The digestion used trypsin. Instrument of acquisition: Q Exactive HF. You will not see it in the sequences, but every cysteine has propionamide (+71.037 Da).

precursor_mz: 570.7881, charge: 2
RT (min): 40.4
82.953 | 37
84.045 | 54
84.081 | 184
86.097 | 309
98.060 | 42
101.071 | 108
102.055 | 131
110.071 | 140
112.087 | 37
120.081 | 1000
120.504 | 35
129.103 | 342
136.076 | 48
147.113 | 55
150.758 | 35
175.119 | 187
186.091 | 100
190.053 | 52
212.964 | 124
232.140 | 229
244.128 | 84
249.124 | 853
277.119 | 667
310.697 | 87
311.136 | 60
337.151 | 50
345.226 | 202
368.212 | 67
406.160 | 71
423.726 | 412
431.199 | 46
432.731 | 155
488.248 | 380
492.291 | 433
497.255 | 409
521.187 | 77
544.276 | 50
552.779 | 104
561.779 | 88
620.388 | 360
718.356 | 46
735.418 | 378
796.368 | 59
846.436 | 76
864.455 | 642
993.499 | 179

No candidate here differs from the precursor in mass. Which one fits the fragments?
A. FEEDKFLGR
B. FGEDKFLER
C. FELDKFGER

A. b and y ions that find a matching peak: 15 for A, 3 for B and 6 for C.

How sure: 0.99
Labelled peaks: imm(E-H2O) 84.045, imm(K-NH3) 84.081, imm(L/I) 86.097, imm(E) 102.055, imm(R-NH3) 112.087, imm(F) 120.081, y1+ 175.119, y2+ 232.140, internal DK 244.128, a2+ 249.124, b2+ 277.119, y5++ 310.697, y3+ 345.226, y6++ 368.212, b3+ 406.160, y7-H2O++ 423.726, y7++ 432.731, y8-H2O++ 488.248, y4+ 492.291, y8++ 497.255, b4+ 521.187, parent-H2O++ 561.779, y5+ 620.388, y6+ 735.418, y7-H2O+ 846.436, y7+ 864.455, y8+ 993.499